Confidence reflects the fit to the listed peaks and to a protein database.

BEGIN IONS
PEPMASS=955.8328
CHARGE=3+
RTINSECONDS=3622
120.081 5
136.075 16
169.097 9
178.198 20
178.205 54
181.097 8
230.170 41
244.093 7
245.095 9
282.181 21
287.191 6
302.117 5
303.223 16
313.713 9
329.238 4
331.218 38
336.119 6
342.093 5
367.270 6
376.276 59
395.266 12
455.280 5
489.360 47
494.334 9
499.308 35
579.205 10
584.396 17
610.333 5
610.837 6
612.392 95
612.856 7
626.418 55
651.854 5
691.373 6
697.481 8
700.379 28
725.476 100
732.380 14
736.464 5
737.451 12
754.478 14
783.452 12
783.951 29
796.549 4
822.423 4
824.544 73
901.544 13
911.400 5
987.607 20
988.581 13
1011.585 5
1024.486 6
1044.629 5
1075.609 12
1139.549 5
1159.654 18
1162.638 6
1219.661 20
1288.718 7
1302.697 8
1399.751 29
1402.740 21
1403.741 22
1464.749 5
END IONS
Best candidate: (tmt)-TPALIVYGDQDPM(ox)GSSSFQHLK(tmt) [0.99]
Modifications: a TMT 6/10/11-plex tag on the N-terminus, oxidation on M13 and a TMT 6/10/11-plex tag on K22 | Elemental formula: C122[13C]8H203N29[15N]2O39S | Mass error: -0.6 ppm | Intensity explained: 82% | Backbone bonds with an ion: 18 of 21 | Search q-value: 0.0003 | From protein: Putative protein-lysine deacylase ABHD14B (Abhd14b, Q8VCR7) | Position in protein: 152-173 | Precursor neutral mass: 2864.477 Da | Order not shown by the fragments: P2-A3, Q10-D11, P12-M13
Explained peaks:
  120.081 imm. F
  136.075 imm. Y
  169.097 internal-PA
  230.170 whole tag
  244.093 internal-DQ
  245.095 internal-PM(ox)
  282.181 internal-PAL
  302.117 internal-PM(ox)G
  303.223 a1
  313.713 y3 2+
  331.218 b1
  336.119 internal-YGD
  376.276 y1
  395.266 internal-PALI
  489.360 y2
  494.334 internal-PALIV
  499.308 b3
  584.396 a4
  610.333 y9 2+
  610.837 y9 2+ iso1
  612.392 b4
  626.418 y3
  697.481 a5
  700.379 y11-CH4SO 2+
  725.476 b5
  732.380 y11 2+
  736.464 y4-H2O
  737.451 y4-NH3
  754.478 y4
  796.549 a6
  824.544 b6
  901.544 y5
  987.607 b7
  988.581 y6
  1044.629 b8
  1075.609 y7
  1159.654 b9
  1162.638 y8
  1219.661 y9
  1302.697 y10-CH4SO
  1399.751 y11-CH4SO
  1402.740 b11
  1403.741 b11 iso1

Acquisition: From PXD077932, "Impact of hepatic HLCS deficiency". Origin (species): Mus musculus. Sample conditions: run type: fraction series; material: liver; genotype: Hlcs floxed; time: 24 h fasted; tmt mix: eGFP-injected control and iCre-injected Hlcs liver knockout; fraction: 8. Proteolysis was carried out with trypsin. Instrument and fragmentation method: Orbitrap Fusion Lumos, HCD.